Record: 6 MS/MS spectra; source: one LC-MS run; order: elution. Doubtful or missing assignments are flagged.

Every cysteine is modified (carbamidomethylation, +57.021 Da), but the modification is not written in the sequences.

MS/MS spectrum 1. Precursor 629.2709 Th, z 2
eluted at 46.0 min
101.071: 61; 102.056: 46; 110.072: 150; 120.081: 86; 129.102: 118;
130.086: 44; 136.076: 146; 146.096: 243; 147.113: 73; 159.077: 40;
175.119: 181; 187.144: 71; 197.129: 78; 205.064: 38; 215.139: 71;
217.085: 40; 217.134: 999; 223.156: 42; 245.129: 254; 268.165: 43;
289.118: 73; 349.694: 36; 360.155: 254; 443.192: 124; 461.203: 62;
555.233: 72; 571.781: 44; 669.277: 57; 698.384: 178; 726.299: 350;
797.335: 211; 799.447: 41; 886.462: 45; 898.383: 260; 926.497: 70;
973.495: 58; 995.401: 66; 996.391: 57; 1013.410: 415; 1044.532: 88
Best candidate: (+26)-AFDTAGNGYCR
How sure: medium, 70%
Fragment matches:
120.081 → immonium F
136.076 → immonium Y
175.119 → y1
217.134 → a2
245.129 → b2
360.155 → b3
443.192 → b4-H2O
461.203 → b4
555.233 → y4
669.277 → y5
726.299 → y6
797.335 → y7
898.383 → y8
995.401 → y9-H2O
996.391 → y9-NH3
1013.410 → y9

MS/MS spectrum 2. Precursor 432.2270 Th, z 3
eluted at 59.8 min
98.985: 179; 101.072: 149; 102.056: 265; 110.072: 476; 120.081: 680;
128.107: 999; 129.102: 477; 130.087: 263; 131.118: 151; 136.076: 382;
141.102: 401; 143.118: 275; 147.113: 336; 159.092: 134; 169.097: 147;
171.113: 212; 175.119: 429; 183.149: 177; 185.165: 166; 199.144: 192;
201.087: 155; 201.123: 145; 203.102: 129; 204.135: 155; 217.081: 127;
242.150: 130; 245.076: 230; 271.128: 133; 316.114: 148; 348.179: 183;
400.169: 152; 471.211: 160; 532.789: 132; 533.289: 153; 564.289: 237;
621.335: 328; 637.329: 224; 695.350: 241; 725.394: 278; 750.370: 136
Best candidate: (ac)-LDEAVAEAHLGK
How sure: fairly high, 85%
Calculated mass: 1293.6565 Da; From protein: Adenosylhomocysteinase (AHCY, P23526); Order not shown by the fragments: L1-D2, A6-L10
Fragment matches:
102.056 → immonium E
110.072 → immonium H
128.107 → a1
129.102 → y1-H2O
130.087 → y1-NH3
147.113 → y1
204.135 → y2
242.150 → internal AVA
271.128 → b2
316.114 → internal DEA
400.169 → b3
471.211 → b4
637.329 → y6-NH3
725.394 → y7

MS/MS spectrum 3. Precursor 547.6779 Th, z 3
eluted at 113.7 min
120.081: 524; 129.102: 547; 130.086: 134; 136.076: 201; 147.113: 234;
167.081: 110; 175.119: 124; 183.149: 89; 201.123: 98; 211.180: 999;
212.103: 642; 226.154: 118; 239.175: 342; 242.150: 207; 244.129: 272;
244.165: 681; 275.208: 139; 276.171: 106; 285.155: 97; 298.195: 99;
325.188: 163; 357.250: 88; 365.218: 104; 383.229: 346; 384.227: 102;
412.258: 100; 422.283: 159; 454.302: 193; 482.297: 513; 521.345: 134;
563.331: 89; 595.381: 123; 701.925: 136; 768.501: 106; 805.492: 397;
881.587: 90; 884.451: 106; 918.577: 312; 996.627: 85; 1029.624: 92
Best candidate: (+26)-VISGVLQLGNIVFKK
How sure: fairly high, 90%
Calculated mass: 1640.0025 Da; From protein: Myosin-9 (MYH9, P35579); Order not shown by the fragments: V1-I2, S3-G4, G9-I11, V12-F13
Fragment matches:
120.081 → immonium F
129.102 → y1-H2O
130.086 → y1-NH3
147.113 → y1
201.123 → internal IS
211.180 → a2
239.175 → b2
242.150 → internal LQ
244.129 → internal SGV
275.208 → y2
276.171 → internal FK
285.155 → internal LGN
365.218 → b4-H2O
383.229 → b4
384.227 → internal GNIV
412.258 → internal LQLG
454.302 → a5
482.297 → b5
521.345 → y4
595.381 → b6
701.925 → y13^2+
805.492 → y7
918.577 → y8

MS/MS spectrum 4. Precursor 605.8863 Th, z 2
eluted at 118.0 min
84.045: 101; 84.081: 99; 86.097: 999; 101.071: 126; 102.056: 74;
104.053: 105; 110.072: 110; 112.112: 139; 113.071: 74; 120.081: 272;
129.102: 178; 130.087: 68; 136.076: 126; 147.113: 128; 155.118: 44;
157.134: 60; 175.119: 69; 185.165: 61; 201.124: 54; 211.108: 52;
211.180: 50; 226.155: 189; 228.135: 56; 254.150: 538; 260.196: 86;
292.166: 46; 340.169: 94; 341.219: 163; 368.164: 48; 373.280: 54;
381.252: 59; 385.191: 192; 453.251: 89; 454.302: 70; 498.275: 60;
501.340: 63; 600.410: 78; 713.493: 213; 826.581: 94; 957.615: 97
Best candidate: (+26)-LNMILVQILK
How sure: fairly high, 85%
Calculated mass: 1209.7519 Da; From protein: Exportin-1 (XPO1, O14980); Order not shown by the fragments: L1-N2
Fragment matches:
84.045 → immonium Q-NH3
84.081 → immonium K-NH3
86.097 → immonium L/I
101.071 → immonium Q
104.053 → immonium M
112.112 → a1
129.102 → y1-H2O
130.087 → y1-NH3
147.113 → y1
226.155 → a2
228.135 → internal VQ
254.150 → b2
260.196 → y2
341.219 → internal LVQ
368.164 → b3-NH3
373.280 → y3
385.191 → b3
454.302 → internal ILVQ
498.275 → b4
501.340 → y4
600.410 → y5
713.493 → y6
826.581 → y7
957.615 → y8

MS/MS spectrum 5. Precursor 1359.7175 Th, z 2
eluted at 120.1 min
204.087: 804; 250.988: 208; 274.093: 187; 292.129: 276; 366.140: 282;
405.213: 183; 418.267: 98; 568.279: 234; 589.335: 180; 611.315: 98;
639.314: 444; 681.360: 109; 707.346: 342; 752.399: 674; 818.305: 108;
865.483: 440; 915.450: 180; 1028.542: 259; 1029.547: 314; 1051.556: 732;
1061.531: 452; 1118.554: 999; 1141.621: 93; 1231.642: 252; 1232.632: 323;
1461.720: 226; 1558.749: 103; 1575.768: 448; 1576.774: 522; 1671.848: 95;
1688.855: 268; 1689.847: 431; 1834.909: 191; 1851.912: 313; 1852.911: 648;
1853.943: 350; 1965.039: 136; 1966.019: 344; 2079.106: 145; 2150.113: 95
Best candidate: AGYLYALLYLNTEIGPGTVCESAIK isolated at M+2
How sure: fairly high, 90%
Also possible: AGYLYALLYLN(deam)TEIGPGTVCESAIK isolated at M+1, very low, 10%
Calculated mass: 2715.3830 Da; From protein: LanC-like protein 2 (LANCL2, Q9NS86); Order not shown by the fragments: A1-Y3, T12-E13, P16-V19, C20-E21, S22-K25
Fragment matches under the best match:
292.129 → b3
405.213 → b4
418.267 → y4
568.279 → b5
611.315 → a6
639.314 → b6
707.346 → y6
752.399 → b7
865.483 → b8
1028.542 → b9
1029.547 → b9 iso1
1061.531 → y10
1118.554 → y11
1141.621 → b10
1231.642 → y12
1461.720 → y14
1558.749 → y15-NH3
1575.768 → y15
1576.774 → y15 iso1
1688.855 → y16
1689.847 → y16 iso1
1834.909 → y17-NH3
1851.912 → y17
1852.911 → y17 iso1

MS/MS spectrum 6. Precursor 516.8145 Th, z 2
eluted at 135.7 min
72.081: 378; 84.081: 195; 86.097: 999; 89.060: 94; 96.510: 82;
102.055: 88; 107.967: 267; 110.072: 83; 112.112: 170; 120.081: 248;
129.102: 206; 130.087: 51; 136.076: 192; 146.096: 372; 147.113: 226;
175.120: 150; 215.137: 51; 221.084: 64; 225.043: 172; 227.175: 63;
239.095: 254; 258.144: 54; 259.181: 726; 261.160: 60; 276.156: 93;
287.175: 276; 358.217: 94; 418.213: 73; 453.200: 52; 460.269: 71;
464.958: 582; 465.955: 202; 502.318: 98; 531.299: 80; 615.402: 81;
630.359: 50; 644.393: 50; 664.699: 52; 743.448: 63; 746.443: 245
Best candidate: (+26)-LFMLLLEK
How sure: medium, 80%
Fragment matches:
84.081 → immonium K-NH3
86.097 → immonium L/I
102.055 → immonium E
112.112 → a1
120.081 → immonium F
129.102 → y1-H2O
130.087 → y1-NH3
147.113 → y1
227.175 → internal LL
258.144 → y2-H2O
259.181 → a2
276.156 → y2
287.175 → b2
358.217 → internal MLL
418.213 → b3
502.318 → y4
531.299 → b4
615.402 → y5
644.393 → b5
746.443 → y6

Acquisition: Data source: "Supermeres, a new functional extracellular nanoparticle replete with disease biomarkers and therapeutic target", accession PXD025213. The sample originates from Homo sapiens. Ultracentrifugation and iodixanol gradient isolation, RIPA lysis, SDS-PAGE gel run-in, in-gel trypsin digestion, C18 nanoLC 180 min gradient, Q Exactive Plus data-dependent MS/MS. Protease used: trypsin. Fragmentation: HCD; instrument: Q Exactive Plus.